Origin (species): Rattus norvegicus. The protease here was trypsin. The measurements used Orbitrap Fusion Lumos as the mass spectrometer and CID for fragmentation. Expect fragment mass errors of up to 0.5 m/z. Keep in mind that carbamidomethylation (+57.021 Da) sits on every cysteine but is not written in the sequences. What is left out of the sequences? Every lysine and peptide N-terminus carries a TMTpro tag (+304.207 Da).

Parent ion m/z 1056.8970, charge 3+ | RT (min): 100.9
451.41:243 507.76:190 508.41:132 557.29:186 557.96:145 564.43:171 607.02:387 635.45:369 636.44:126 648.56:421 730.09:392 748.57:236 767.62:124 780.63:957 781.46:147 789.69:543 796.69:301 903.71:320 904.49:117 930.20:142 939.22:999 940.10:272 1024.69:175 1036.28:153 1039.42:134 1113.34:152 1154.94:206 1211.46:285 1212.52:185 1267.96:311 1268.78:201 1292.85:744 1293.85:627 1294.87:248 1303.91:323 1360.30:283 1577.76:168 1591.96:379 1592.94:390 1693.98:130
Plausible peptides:
1) ECPEGHVVTYTPMAPGNYLIAIK (very strong, 99%)
Mods: only the fixed ones
Molecular formula: C131[13C]14H228N30[15N]4O40S2
Calculated mass: 3167.6645 Da
Mass error: +1.5 ppm
Observed mass: 3167.669 Da
Residues the ladder does not order: E1-H6, T9-T11, P12-M13, P15-N17
Peak assignments:
451.41: y1
507.76: b6++
557.29: b7++
564.43: y2
607.02: b8++
635.45: y3
636.44: y3 iso1
748.57: y4
780.63: b11-H2O++
789.69: b11++
796.69: y12++
903.71: b13++
930.20: b14-H2O++
939.22: b14++
1024.69: y6
1154.94: b18++
1211.46: b19++
1267.96: b20++
1292.85: y9
1293.85: y9 iso1
1577.76: b11
1591.96: y12
1592.94: y12 iso1